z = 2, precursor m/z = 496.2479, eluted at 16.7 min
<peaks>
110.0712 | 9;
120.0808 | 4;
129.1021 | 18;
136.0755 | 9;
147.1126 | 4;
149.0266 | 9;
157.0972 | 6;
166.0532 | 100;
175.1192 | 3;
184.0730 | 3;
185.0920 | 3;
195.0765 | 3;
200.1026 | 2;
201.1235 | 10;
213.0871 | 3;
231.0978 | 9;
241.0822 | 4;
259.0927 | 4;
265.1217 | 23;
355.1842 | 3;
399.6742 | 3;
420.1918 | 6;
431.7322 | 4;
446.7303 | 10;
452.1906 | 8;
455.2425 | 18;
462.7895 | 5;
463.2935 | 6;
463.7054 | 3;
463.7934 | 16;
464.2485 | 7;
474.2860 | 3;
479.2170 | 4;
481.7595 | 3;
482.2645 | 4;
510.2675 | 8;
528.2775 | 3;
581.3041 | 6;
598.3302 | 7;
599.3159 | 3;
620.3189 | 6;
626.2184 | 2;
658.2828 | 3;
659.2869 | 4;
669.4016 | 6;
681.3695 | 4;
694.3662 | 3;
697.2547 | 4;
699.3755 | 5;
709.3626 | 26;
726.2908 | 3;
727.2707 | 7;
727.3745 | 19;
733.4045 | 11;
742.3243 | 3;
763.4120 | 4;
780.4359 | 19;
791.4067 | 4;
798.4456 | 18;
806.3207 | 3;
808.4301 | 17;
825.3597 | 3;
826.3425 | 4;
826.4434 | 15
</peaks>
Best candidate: EELRAQVM[Oxidation] (very strong)
Modifications: oxidation on M8
Elemental formula: C40H70N12O15S
Calculated mass: 990.4804 Da
Precursor error: +0.8 ppm
Backbone bonds with an ion: 6 of 7
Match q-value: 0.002
Source protein: Eukaryotic translation initiation factor 5B (EIF5B, O60841)
Residues: 854-861
Residues whose order the peaks leave open: none
Ion assignments:
<peaks>
110.0712 | 9 ?;
120.0808 | 4 ?;
129.1021 | 18 ?;
136.0755 | 9 ?;
147.1126 | 4 ?;
149.0266 | 9 ?;
157.0972 | 6 ?;
166.0532 | 100 y1;
175.1192 | 3 ?;
184.0730 | 3 ?;
185.0920 | 3 ?;
195.0765 | 3 ?;
200.1026 | 2 int AQ;
201.1235 | 10 y2-CH4SO;
213.0871 | 3 ?;
231.0978 | 9 a2;
241.0822 | 4 b2-H2O;
259.0927 | 4 b2;
265.1217 | 23 y2;
355.1842 | 3 b6-H2O(2+);
399.6742 | 3 ?;
420.1918 | 6 ?;
431.7322 | 4 ?;
446.7303 | 10 ?;
452.1906 | 8 ?;
455.2425 | 18 ?;
462.7895 | 5 ?;
463.2935 | 6 ?;
463.7054 | 3 ?;
463.7934 | 16 ?;
464.2485 | 7 precursor-CH4SO(2+);
474.2860 | 3 ?;
479.2170 | 4 ?;
481.7595 | 3 ?;
482.2645 | 4 ?;
510.2675 | 8 b4-H2O;
528.2775 | 3 b4;
581.3041 | 6 b5-H2O;
598.3302 | 7 ?;
599.3159 | 3 b5;
620.3189 | 6 y5;
626.2184 | 2 ?;
658.2828 | 3 ?;
659.2869 | 4 ?;
669.4016 | 6 y6-CH4SO;
681.3695 | 4 ?;
694.3662 | 3 ?;
697.2547 | 4 ?;
699.3755 | 5 a6;
709.3626 | 26 b6-H2O;
726.2908 | 3 ?;
727.2707 | 7 ?;
727.3745 | 19 b6;
733.4045 | 11 y6;
742.3243 | 3 ?;
763.4120 | 4 ?;
780.4359 | 19 ?;
791.4067 | 4 ?;
798.4456 | 18 a7;
806.3207 | 3 ?;
808.4301 | 17 b7-H2O;
825.3597 | 3 ?;
826.3425 | 4 ?;
826.4434 | 15 b7
</peaks>

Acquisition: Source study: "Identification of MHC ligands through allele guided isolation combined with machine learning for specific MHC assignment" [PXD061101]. Sample source (organism): Homo sapiens. W6/32 immunoprecipitation of MHC class I from CHAPS lysates, TFA elution, split onto C18 Sep-Pak with 5/20/35/50% ACN or sequential elution, C18 desalting; nanoLC (EASY-nLC 1200, C18-AQ, 44 min) on Orbitrap Exploris 480 / Q Exactive, DDA. Sample details: strain: LP-1; material: cell line MHC class I immunopeptides; extract: 50% acetonitrile C18 elution. The peptides under study were measured in the absence of a protease digestion step. Peptide fragmentation: HCD.